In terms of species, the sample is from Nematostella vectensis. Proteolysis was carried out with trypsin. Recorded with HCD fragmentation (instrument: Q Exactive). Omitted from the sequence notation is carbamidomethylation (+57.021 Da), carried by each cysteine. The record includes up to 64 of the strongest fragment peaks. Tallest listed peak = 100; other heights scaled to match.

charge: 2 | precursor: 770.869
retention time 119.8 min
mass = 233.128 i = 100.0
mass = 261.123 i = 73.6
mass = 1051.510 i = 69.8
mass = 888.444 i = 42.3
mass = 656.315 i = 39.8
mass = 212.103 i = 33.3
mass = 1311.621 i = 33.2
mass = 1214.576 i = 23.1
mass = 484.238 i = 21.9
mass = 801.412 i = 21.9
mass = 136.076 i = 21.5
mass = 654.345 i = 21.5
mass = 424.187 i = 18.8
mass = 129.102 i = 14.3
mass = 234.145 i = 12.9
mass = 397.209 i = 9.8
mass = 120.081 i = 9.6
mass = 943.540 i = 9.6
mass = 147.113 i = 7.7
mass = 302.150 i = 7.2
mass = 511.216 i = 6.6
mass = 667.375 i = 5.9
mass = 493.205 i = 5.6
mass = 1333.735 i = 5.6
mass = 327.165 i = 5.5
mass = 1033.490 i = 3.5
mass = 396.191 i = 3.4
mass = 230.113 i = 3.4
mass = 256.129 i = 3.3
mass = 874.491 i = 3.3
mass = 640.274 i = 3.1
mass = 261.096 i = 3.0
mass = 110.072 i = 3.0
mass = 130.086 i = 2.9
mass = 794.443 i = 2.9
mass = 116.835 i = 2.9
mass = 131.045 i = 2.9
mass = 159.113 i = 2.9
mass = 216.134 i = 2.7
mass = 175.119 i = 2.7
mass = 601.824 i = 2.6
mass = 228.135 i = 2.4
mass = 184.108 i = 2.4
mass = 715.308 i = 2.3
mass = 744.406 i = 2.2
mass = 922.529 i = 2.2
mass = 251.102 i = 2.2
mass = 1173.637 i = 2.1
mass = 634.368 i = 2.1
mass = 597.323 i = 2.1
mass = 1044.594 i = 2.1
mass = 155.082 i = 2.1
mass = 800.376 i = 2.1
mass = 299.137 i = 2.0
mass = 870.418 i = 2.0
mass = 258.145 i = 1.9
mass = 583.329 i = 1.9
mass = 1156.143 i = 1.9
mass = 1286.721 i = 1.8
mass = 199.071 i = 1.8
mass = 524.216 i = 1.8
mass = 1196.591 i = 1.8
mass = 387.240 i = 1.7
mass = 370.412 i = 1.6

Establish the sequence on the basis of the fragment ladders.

Precursor: m/z 770.869; charge: 2+; neutral mass: 1539.723 Da.

y ladder, starting at 19.018 for water plus a proton, read from the C-terminus:
y1 147.113: +128.095 = K
y2 234.145: +87.032 = S
y3 397.209: +163.064 = Y
y4 484.238: +87.029 = S
y5 597.323: +113.085 = L/I
y6 654.345: +57.022 = G
y7 801.412: +147.067 = F
y8 888.444: +87.032 = S
y9 1051.510: +163.066 = Y
y10 1214.576: +163.066 = Y
y11 1311.621: +97.045 = P
The gap from the last y ion to the whole peptide (MH+) is 229.11, which corresponds to perhaps Q + T (order unknown)

b ions: N-terminus first, starting mass one proton (1.007):
b1 131.045: +130.038 = S with the terminal +43.01
b2 230.113: +99.068 = V
b3 327.165: +97.052 = P

(+43.01)-SVPYYSFGLSYSK matches; calculated mass 1539.725 Da. The ladders do not distinguish L from I.

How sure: 0.85
Fragment matches: 120.081 -> imm F, 129.102 -> y1-H2O, 130.086 -> y1-NH3, 131.045 -> b1, 136.076 -> imm Y, 147.113 -> y1, 212.103 -> b2-H2O, 216.134 -> y2-H2O, 230.113 -> b2, 233.128 -> internal PY-CO, 234.145 -> y2, 251.102 -> internal YS, 258.145 -> internal GLS, 261.123 -> internal PY, 327.165 -> b3, 397.209 -> y3, 424.187 -> internal PYY, 484.238 -> y4, 511.216 -> internal PYYS, 597.323 -> y5, 654.345 -> y6, 656.315 -> y11++, 715.308 -> internal PYYSFG, 801.412 -> y7, 888.444 -> y8, 1033.490 -> y9-H2O, 1051.510 -> y9, 1214.576 -> y10, 1311.621 -> y11